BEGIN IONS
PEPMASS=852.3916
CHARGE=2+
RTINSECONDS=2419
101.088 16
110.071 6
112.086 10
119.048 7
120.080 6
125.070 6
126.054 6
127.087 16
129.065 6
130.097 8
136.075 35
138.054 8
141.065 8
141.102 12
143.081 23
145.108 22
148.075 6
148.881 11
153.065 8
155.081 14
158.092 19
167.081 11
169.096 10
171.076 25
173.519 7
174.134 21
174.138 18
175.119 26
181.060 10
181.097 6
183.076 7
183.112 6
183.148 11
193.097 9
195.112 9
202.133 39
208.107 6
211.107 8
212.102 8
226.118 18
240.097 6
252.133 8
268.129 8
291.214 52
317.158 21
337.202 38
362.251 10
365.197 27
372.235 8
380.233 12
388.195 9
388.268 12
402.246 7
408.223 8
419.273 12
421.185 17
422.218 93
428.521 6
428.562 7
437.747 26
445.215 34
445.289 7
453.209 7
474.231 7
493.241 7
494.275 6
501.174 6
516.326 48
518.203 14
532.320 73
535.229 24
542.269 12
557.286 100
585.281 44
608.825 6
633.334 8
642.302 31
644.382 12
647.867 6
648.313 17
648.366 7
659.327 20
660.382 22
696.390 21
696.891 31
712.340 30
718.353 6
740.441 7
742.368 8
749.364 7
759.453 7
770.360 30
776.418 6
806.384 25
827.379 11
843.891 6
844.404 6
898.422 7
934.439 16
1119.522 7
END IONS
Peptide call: [iTRAQ4plex]-GYGYGQGAGTLNMDR [confident]
Modifications: an iTRAQ 4-plex tag on the N-terminus
Elemental formula: C69[13C]3H110N21[15N]O24S
Monoisotopic mass: 1702.7855 Da
Bonds covered: 13 of 14
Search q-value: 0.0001
Taxon: Homo sapiens
Residues the ladder does not order: M13-D14
Peaks accounted for: 557.286 [a4], 422.218 [b3], 585.281 [b4], 202.133 [b1], 337.202 [a2], 136.075 [imm. Y], 642.302 [b5], 770.360 [b6], 365.197 [b2], 175.119 [y1], 806.384 [y7], 535.229 [y4], 145.108 [whole tag], 158.092 [y1-NH3], 174.138 [a1], 648.313 [y5], 421.185 [y3], 934.439 [y9], 518.203 [y4-NH3], 827.379 [b7], 112.086 [imm. R-NH3], 742.368 [a6], 1119.522 [y11], 749.364 [y6], 898.422 [b8], 843.891 [prec-NH3++]

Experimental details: Origin (species): Homo sapiens. Proteolytic enzyme: trypsin. Measured on LTQ Orbitrap (HCD).